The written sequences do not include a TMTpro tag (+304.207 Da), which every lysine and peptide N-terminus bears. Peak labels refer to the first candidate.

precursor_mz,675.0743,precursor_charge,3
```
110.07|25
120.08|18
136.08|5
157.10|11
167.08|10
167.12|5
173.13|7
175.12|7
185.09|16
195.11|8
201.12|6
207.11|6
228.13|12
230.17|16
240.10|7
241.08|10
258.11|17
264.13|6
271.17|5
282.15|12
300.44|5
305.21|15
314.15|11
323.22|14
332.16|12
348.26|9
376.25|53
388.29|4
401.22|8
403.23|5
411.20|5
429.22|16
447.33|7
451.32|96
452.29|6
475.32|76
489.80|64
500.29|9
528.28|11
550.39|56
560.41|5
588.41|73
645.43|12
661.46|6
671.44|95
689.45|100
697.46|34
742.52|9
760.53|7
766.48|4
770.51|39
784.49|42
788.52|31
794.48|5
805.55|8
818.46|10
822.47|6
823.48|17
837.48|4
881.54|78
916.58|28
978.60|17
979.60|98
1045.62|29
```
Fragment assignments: 120.08 = Imm-F, 157.10 = internal PS-CO, 167.08 = internal PS-H2O, 167.12 = internal PP-CO, 173.13 = internal TV-CO, 185.09 = internal PS, 195.11 = internal PP, 201.12 = internal TV, 228.13 = internal VQ, 240.10 = internal QE-H2O, 258.11 = internal QE, 264.13 = internal PPS-H2O, 282.15 = internal PPS, 305.21 = whole tag, 314.15 = internal PSF-H2O, 332.16 = internal PSF, 348.26 = a1, 376.25 = b1, 429.22 = internal PPSF, 447.33 = a2, 451.32 = y1, 475.32 = b2, 489.80 = y6²⁺, 528.28 = internal PPSFV, 550.39 = y2, 560.41 = a3, 588.41 = b3, 661.46 = a4, 671.44 = b4-H2O, 689.45 = b4, 697.46 = y3, 760.53 = a5, 766.48 = y4-H2O, 770.51 = b5-H2O, 784.49 = y4, 788.52 = b5, 881.54 = y5, 916.58 = b6, 978.60 = y6, 1045.62 = b7
Proposed peptide: AVLTVQEPPSFVK [0.99]
PTMs: only the fixed ones
Molecular formula: C82[13C]14H157N17[15N]4O25
Calculated monoisotopic mass: 2022.2011 Da
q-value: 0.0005
Organism: Homo sapiens
Measured neutral mass: 2022.201 Da
Stretches of unproven order: none

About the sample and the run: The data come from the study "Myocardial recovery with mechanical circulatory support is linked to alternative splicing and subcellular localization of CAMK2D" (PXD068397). The sample was sourced from Homo sapiens. Heart tissue reduced/alkylated (TCEP, chloroacetamide), SP3 Lys-C/trypsin digestion, TiO2 then Fe-NTA phosphopeptide enrichment, TMTpro labelling, high-pH reversed-phase fractionation into 12 fractions, nanoLC C18 on Q Exactive HF-X, DDA top15 HCD. The protease used was trypsin. Acquisition was done on Q Exactive HF-X. The peak lists were processed by MaxQuant, which moves fragments of known charge to their 1+ m/z.